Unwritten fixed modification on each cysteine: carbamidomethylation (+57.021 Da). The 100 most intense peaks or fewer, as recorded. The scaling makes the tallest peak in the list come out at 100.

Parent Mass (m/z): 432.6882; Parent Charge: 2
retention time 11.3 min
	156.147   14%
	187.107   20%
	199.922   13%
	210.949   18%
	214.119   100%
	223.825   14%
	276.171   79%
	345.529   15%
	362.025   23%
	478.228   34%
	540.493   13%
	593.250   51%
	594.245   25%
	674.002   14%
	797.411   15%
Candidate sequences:
1. GDVDSDTR | 90%
Error: -0.3 ppm
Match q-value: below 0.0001
Neutral mass: 863.362 Da
Peak labels:
276.171,y2
478.228,y4
593.250,y5

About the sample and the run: Sample from Mycobacterium tuberculosis. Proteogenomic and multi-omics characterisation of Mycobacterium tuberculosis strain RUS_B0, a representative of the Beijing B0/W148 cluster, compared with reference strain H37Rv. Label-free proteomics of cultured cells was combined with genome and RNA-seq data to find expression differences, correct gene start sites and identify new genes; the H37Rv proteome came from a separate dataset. Enzyme used for proteolysis: trypsin. Measured on Q Exactive.